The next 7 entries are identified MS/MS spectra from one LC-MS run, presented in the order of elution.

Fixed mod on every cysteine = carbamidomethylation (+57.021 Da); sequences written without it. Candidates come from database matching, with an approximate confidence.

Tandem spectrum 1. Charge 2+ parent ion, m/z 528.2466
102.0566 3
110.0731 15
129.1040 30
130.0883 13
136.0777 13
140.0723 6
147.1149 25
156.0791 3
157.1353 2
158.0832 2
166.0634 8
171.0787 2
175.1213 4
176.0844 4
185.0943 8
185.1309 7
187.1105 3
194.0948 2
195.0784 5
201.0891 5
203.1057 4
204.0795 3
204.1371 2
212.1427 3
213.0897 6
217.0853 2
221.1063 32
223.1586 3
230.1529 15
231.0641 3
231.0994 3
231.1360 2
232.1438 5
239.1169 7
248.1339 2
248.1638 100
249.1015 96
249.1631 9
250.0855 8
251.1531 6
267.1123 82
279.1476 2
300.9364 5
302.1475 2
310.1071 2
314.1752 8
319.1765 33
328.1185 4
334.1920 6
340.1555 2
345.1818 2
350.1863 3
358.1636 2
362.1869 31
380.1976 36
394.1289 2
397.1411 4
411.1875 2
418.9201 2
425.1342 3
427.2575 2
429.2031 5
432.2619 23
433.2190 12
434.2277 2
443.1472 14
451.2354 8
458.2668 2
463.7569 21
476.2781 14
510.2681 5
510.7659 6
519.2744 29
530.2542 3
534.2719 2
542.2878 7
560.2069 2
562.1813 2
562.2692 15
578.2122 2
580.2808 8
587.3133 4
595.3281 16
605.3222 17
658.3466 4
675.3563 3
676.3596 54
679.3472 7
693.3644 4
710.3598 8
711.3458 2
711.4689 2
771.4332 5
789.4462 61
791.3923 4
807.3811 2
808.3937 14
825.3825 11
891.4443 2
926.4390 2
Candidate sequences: {"ETDDYISGR": "90%"}
Matched intensity: 14% | Cleavages seen: 8 of 8 | Precursor neutral mass: 1054.479 Da
Ions assigned:
m/z 175.12: y1
m/z 232.14: y2
m/z 319.18: y3
m/z 432.26: y4
m/z 595.33: y5
m/z 710.36: y6
m/z 825.38: y7
m/z 926.44: y8
m/z 231.10: b2
m/z 302.15: y3-17
m/z 807.38: y7-18
m/z 213.09: b2-18
m/z 328.12: b3-18
m/z 443.15: b4-18
m/z 102.06: a1
m/z 203.11: a2
m/z 136.08: Y immonium
Likely co-fragmented peptide: EHLAELDTK (2+), giving y1 147.11, y2 248.16, b2 267.11, b3 380.20, b4 451.24, y4 476.28, b5 580.28, y5 605.32, y6 676.36, b6 693.36, y7 789.45, b7 808.39

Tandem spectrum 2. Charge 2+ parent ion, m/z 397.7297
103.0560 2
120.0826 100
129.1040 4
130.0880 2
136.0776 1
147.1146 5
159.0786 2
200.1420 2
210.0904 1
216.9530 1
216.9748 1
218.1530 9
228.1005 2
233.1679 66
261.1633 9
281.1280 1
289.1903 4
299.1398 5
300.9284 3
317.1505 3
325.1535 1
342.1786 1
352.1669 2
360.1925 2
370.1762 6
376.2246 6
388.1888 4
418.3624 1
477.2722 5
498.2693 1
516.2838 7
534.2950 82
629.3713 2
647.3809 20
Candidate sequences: {"FLGTSAAK": "99%"}
Matched intensity: 90% | Cleavages seen: 7 of 7 | From protein: Probable DNA-directed RNA polymerase subunit delta (rpoE, A0AAW8RCF8) | Location: 43-50 | Species: Carnobacterium divergens | Precursor neutral mass: 793.445 Da
Ions assigned:
m/z 147.11: y1
m/z 218.15: y2
m/z 289.19: y3
m/z 376.22: y4
m/z 477.27: y5
m/z 534.30: y6
m/z 647.38: y7
m/z 261.16: b2
m/z 129.10: y1-18
m/z 130.09: y1-17
m/z 200.14: y2-18
m/z 516.28: y6-18
m/z 629.37: y7-18
m/z 233.17: a2
m/z 159.08: internal GT
m/z 317.15: internal GTSA
m/z 120.08: F immonium

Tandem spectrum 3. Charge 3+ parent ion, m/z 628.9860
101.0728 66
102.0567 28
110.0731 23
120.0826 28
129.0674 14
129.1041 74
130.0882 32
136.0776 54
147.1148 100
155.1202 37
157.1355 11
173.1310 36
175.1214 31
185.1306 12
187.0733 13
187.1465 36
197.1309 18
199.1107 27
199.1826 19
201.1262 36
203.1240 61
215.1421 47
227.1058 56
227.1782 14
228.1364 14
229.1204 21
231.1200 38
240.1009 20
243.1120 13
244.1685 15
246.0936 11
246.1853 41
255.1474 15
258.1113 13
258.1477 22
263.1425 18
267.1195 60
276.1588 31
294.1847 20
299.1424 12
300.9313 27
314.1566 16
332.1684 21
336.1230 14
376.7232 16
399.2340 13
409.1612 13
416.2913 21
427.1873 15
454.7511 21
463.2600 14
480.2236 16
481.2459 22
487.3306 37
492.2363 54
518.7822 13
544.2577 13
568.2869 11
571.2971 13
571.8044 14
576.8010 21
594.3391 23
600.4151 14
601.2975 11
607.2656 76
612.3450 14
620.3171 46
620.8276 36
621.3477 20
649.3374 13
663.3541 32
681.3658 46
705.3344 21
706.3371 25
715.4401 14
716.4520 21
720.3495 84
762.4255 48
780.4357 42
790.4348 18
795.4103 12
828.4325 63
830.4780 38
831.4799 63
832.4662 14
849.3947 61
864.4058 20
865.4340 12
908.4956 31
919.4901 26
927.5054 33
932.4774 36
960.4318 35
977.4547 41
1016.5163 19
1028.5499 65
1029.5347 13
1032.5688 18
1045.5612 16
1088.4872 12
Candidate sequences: {"LTEHLSVQQELDSEEK": "99%"}
Matched intensity: 39% | Cleavages seen: 11 of 15 | From protein: PadR family transcriptional regulator (CKN69_06530, A0A2R8A2V5) | Location: 138-153 | Species: Carnobacterium divergens | Precursor neutral mass: 1883.936 Da
Ions assigned:
m/z 147.11: y1
m/z 276.16: y2
m/z 492.24: y4
m/z 607.27: y5
m/z 720.35: y6
m/z 849.39: y7
m/z 977.45: y8
m/z 215.14: b2
m/z 481.25: b4
m/z 681.37: b6
m/z 780.44: b7
m/z 908.50: b8
m/z 454.75: b8^2
m/z 518.78: b9^2
m/z 129.10: y1-18
m/z 130.09: y1-17
m/z 258.15: y2-18
m/z 960.43: y8-17
m/z 480.22: y8-18^2
m/z 1088.49: y9-17
m/z 544.26: y9-18^2
m/z 197.13: b2-18
m/z 663.35: b6-18
m/z 762.43: b7-18
m/z 187.15: a2
m/z 101.07: Q immonium
m/z 102.06: E immonium
m/z 110.07: H immonium

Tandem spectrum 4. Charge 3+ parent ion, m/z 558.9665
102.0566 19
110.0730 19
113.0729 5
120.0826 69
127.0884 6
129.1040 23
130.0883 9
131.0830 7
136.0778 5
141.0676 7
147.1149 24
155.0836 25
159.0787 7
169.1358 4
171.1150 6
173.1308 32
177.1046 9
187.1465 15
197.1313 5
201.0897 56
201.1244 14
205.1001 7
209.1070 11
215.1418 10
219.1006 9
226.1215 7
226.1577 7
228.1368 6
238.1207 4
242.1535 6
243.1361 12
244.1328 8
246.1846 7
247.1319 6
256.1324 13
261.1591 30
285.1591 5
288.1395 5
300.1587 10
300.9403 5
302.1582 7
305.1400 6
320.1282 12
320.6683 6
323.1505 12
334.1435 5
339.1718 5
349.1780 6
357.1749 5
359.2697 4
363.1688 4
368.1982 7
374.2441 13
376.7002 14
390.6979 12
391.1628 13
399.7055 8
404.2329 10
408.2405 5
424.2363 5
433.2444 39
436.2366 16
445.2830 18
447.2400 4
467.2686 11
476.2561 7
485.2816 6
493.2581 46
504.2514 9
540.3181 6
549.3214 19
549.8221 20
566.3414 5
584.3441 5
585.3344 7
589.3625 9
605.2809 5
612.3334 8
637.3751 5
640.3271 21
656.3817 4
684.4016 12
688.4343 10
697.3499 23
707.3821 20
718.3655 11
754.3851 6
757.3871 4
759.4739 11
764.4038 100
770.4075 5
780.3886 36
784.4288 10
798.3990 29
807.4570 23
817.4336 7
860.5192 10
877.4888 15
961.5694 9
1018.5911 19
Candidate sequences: {"HANIGFGTIGFDALNK": "99%"}
Matched intensity: 55% | Cleavages seen: 13 of 15 | From protein: Probable endonuclease 4 (nfo, A0A2R8A0M5) | Location: 229-244 | Species: Carnobacterium divergens | Precursor neutral mass: 1673.878 Da
Ions assigned:
m/z 147.11: y1
m/z 261.16: y2
m/z 131.08: y2^2
m/z 374.24: y3
m/z 445.28: y4
m/z 707.38: y6
m/z 764.40: y7
m/z 877.49: y8
m/z 209.11: b2
m/z 323.15: b3
m/z 436.24: b4
m/z 493.26: b5
m/z 247.13: b5^2
m/z 640.33: b6
m/z 320.67: b6^2
m/z 697.35: b7
m/z 349.18: b7^2
m/z 798.40: b8
m/z 399.71: b8^2
m/z 129.10: y1-18
m/z 130.09: y1-17
m/z 244.13: y2-17
m/z 305.14: b3-18
m/z 780.39: b8-18
m/z 390.70: b8-18^2
m/z 447.24: b9-18^2
m/z 408.24: a4
m/z 612.33: a6
m/z 770.41: a8
m/z 141.07: internal GT-18
m/z 159.08: internal GT
m/z 171.12: internal IG
m/z 177.10: internal GF-28
m/z 187.15: internal TI-28
m/z 197.13: internal TI-18
m/z 205.10: internal GF
m/z 215.14: internal TI
m/z 228.14: internal NI
m/z 285.16: internal NIG
m/z 300.16: internal DAL
m/z 320.13: internal GFD
m/z 334.14: internal FDA
m/z 363.17: internal GFGT
m/z 110.07: H immonium
m/z 120.08: F immonium
Likely co-fragmented peptide: MGLVLDMSPR (2+), giving b3 302.16, y5 605.28, y6 718.37, y7 817.43

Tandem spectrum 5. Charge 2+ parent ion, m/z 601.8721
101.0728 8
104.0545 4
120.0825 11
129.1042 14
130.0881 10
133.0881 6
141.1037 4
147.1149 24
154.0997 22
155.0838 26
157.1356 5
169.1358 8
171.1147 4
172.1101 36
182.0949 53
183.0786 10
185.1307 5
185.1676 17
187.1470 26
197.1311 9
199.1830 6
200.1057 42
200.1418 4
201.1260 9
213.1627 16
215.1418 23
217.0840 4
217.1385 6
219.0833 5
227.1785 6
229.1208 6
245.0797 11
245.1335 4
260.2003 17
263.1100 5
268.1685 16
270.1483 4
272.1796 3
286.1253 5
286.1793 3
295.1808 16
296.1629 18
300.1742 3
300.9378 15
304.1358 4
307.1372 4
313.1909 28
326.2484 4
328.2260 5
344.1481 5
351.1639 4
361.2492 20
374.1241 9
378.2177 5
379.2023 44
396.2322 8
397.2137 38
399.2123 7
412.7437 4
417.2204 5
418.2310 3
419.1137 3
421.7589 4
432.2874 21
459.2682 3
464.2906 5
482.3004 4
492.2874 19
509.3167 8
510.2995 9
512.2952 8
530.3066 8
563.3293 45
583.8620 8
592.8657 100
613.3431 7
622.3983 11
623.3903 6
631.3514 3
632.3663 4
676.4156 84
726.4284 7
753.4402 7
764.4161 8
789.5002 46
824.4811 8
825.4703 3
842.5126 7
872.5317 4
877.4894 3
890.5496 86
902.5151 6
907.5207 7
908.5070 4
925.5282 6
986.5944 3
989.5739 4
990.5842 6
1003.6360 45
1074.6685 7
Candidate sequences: {"QAITLLMATLK": "99%"}
Matched intensity: 71% | Cleavages seen: 10 of 10 | Precursor neutral mass: 1201.730 Da
Ions assigned:
m/z 147.11: y1
m/z 260.20: y2
m/z 361.25: y3
m/z 432.29: y4
m/z 563.33: y5
m/z 676.42: y6
m/z 789.50: y7
m/z 890.55: y8
m/z 1003.64: y9
m/z 1074.67: y10
m/z 200.11: b2
m/z 313.19: b3
m/z 129.10: y1-18
m/z 130.09: y1-17
m/z 872.53: y8-18
m/z 182.09: b2-18
m/z 183.08: b2-17
m/z 295.18: b3-18
m/z 296.16: b3-17
m/z 396.23: b4-18
m/z 397.21: b4-17
m/z 509.32: b5-18
m/z 510.30: b5-17
m/z 622.40: b6-18
m/z 623.39: b6-17
m/z 753.44: b7-18
m/z 824.48: b8-18
m/z 825.47: b8-17
m/z 925.53: b9-18
m/z 101.07: a1
m/z 172.11: a2
m/z 592.87: prec-18^2
m/z 157.14: internal AI-28
m/z 185.13: internal AI
m/z 187.15: internal IT-28
m/z 197.13: internal IT-18
m/z 199.18: internal LL-28
m/z 215.14: internal IT
m/z 217.14: internal LM-28
m/z 227.18: internal LL
m/z 245.13: internal LM
m/z 268.17: internal AIT-18
m/z 286.13: internal MAT-18
m/z 286.18: internal AIT
m/z 304.14: internal MAT
m/z 328.23: internal ITL
m/z 417.22: internal LMAT
m/z 459.27: internal TLLM
m/z 104.05: M immonium

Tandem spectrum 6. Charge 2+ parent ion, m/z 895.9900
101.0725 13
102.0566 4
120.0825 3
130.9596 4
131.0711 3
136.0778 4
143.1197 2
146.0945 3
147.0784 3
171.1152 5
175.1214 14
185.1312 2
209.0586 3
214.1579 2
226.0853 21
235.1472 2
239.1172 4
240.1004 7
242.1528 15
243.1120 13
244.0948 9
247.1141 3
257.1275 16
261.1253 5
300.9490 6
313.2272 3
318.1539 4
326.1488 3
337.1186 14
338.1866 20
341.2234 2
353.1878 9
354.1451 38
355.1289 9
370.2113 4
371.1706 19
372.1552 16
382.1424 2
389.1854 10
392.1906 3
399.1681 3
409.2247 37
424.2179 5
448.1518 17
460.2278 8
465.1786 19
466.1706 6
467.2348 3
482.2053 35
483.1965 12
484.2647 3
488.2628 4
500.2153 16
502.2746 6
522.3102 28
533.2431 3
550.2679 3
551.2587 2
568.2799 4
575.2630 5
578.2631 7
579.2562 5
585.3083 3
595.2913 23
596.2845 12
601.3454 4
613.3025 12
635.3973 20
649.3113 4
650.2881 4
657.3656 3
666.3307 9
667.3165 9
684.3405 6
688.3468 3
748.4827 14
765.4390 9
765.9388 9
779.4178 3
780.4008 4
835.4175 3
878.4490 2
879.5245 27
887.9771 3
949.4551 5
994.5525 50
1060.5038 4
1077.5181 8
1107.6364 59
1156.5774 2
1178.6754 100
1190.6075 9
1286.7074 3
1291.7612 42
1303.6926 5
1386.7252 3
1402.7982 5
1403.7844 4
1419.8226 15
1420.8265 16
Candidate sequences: {"ENQQLALDMLLLAYR": "99%"}
Matched intensity: 71% | Cleavages seen: 13 of 14 | Precursor neutral mass: 1789.965 Da
Ions assigned:
m/z 175.12: y1
m/z 338.19: y2
m/z 409.22: y3
m/z 522.31: y4
m/z 635.40: y5
m/z 748.48: y6
m/z 879.52: y7
m/z 994.55: y8
m/z 1107.64: y9
m/z 1178.68: y10
m/z 1291.76: y11
m/z 1419.82: y12
m/z 244.09: b2
m/z 372.16: b3
m/z 500.22: b4
m/z 613.30: b5
m/z 684.34: b6
m/z 1156.58: b10
m/z 1402.80: y12-17
m/z 765.44: y13-18^2
m/z 226.09: b2-18
m/z 354.15: b3-18
m/z 355.13: b3-17
m/z 482.21: b4-18
m/z 595.29: b5-18
m/z 666.33: b6-18
m/z 667.32: b6-17
m/z 779.42: b7-18
m/z 780.40: b7-17
m/z 102.06: a1
m/z 585.31: a5
m/z 185.13: internal LA
m/z 243.11: internal NQ
m/z 257.13: internal QQ
m/z 370.21: internal QQL
m/z 371.17: internal NQQ
m/z 101.07: Q immonium
m/z 136.08: Y immonium
m/z 765.94: y13-18^2+i
m/z 1420.83: y12+i
Likely co-fragmented peptide: VAAVM[Oxidation]ILQNFLDGNRN (2+), giving b2 171.12, b3 242.15, b4 341.22, b5 488.26, y5 575.26, b6 601.35, y6 688.35, y7 835.42, y8 949.46, y9 1077.52, y10 1190.61, y11 1303.69

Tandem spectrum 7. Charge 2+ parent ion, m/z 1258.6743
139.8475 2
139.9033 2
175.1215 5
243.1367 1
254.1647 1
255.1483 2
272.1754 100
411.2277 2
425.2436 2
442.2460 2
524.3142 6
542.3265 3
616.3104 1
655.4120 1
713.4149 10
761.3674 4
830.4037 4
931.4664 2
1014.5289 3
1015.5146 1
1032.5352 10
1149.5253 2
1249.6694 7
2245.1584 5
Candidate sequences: {"EIISVIPEEFIVDGFDGIRDPR": "90%"}
Matched intensity: 91% | Cleavages seen: 7 of 21 | From protein: Cell division protein FtsA (ftsA, A0AAW8RCV2) | Location: 124-145 | Species: Carnobacterium divergens | Precursor neutral mass: 2515.334 Da
Ions assigned:
m/z 175.12: y1
m/z 272.18: y2
m/z 713.41: y6
m/z 1032.54: y9
m/z 931.47: y16^2
m/z 243.14: b2
m/z 542.33: b5
m/z 655.41: b6
m/z 2245.16: b20
m/z 254.16: y2-18
m/z 255.15: y2-17
m/z 1014.53: y9-18
m/z 1015.51: y9-17
m/z 425.24: b4-18
m/z 524.31: b5-18
m/z 1249.67: prec-18^2
m/z 442.25: internal DGIR
m/z 616.31: internal PEEFI

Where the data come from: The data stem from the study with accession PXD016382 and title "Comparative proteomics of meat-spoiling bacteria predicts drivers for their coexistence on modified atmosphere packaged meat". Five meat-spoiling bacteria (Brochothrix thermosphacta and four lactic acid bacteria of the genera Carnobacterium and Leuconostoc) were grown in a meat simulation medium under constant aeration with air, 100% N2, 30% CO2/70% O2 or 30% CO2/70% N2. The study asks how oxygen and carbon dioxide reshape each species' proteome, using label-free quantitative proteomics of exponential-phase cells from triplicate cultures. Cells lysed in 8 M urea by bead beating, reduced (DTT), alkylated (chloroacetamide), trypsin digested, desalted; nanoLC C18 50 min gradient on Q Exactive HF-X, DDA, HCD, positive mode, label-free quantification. Experimental condition: material: bacterial cells; medium: meat simulation medium; time: exponential growth phase. Protease used: trypsin. Instrument: Q Exactive HF-X (fragmentation by HCD).